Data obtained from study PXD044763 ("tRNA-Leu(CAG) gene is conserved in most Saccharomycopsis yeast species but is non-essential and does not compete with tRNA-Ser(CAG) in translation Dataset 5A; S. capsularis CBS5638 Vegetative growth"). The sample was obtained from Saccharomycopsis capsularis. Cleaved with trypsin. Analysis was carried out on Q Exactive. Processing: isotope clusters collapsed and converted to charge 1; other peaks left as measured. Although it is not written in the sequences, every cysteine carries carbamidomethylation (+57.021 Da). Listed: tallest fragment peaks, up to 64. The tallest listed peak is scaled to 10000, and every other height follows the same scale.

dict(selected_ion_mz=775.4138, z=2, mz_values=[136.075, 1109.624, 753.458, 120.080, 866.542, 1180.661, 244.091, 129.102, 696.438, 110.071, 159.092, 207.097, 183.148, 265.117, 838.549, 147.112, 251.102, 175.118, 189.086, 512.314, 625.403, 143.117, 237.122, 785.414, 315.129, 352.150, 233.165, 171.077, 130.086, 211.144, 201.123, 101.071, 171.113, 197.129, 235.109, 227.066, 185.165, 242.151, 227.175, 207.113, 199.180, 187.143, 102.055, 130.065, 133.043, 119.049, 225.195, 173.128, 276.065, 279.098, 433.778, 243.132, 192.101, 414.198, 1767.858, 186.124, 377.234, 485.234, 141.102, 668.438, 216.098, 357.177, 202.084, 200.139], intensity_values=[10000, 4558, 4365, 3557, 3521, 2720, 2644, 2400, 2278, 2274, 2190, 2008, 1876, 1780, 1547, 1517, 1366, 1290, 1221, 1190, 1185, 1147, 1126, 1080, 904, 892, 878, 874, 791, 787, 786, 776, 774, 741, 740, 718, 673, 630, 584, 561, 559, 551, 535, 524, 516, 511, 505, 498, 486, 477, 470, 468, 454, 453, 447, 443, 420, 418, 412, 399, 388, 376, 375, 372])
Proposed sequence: RLLELAGIQDAYTS (prob. 99%)
Theoretical neutral mass: 1548.8148 Da; Matched intensity: 62%; Backbone bonds with an ion: 8 of 13; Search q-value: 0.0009; Protein match: Small ribosomal subunit protein uS5 (DASC09_004760, A0AAV5QEY5); Protein positions: 178-191; Neutral mass: 1548.813 Da; Order not fixed by the main ion series: R1-E4, Q9-D10, T13-S14
Marked peaks: {"101.07": "Imm-Q", "102.06": "Imm-E", "136.08": "Imm-Y", "143.12": "internal GI-28", "171.11": "internal GI", "189.09": "y2-18", "199.18": "internal LL-28", "207.10": "y2", "207.11": "internal AY-28", "216.10": "internal QD-28", "227.18": "internal LL", "235.11": "internal AY", "237.12": "internal YT-28", "242.15": "internal IQ", "243.13": "internal LE", "244.09": "internal QD", "265.12": "internal YT", "315.13": "internal QDA", "352.15": "y3-18", "357.18": "internal IQD", "377.23": "b7^2", "414.20": "internal GIQD", "433.78": "b8^2", "512.31": "b4", "625.40": "b5", "696.44": "b6", "753.46": "b7", "838.55": "a8", "866.54": "b8", "1109.62": "b10", "1180.66": "b11"}